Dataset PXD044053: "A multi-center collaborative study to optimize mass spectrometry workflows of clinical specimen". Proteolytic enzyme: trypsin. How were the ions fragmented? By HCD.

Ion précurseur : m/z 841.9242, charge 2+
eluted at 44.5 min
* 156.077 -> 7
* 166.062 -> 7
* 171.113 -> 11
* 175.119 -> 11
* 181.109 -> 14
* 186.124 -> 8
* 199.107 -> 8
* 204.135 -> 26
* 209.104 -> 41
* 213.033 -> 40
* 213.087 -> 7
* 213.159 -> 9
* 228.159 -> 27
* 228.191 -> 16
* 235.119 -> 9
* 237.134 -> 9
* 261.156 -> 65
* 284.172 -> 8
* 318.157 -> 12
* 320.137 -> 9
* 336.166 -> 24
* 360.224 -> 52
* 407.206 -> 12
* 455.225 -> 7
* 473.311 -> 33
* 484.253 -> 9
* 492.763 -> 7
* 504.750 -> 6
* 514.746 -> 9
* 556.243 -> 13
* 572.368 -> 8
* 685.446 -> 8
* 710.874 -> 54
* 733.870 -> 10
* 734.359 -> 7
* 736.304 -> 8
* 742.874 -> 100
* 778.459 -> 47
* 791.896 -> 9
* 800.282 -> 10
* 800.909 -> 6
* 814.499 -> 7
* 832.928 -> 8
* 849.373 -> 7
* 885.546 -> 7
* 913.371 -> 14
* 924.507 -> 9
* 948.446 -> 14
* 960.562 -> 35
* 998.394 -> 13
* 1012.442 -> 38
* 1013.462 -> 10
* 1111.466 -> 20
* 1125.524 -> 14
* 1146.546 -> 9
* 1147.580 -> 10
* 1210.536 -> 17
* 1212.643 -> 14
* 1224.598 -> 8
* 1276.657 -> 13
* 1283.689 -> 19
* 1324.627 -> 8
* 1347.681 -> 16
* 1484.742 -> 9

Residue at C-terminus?
K (lysine).

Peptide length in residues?
It has 16 residues.

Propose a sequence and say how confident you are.
TPHAEDM[+15.9949]AELVIVGGK
Conf.: secure, 99%

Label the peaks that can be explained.
a2	171.113
internal HA-CO	181.109
y2-H2O	186.124
b2	199.107
y2	204.135
internal HA	209.104
internal LV	213.159
internal PH	235.119
y3	261.156
b3-H2O	318.157
b3	336.166
y4	360.224
b4	407.206
y5	473.311
b10²⁺	556.243
y6	572.368
y14-CH4SO²⁺	710.874
y14-H2O²⁺	733.870
y14-NH3²⁺	734.359
y14²⁺	742.874
y8	814.499
parent-H2O²⁺	832.928
y9	885.546
b9	998.394
b10	1111.466
b11-CH4SO	1146.546
y11	1147.580
b11	1210.536
y12-CH4SO	1212.643
y12	1276.657
y13-CH4SO	1283.689
y13	1347.681
y14	1484.742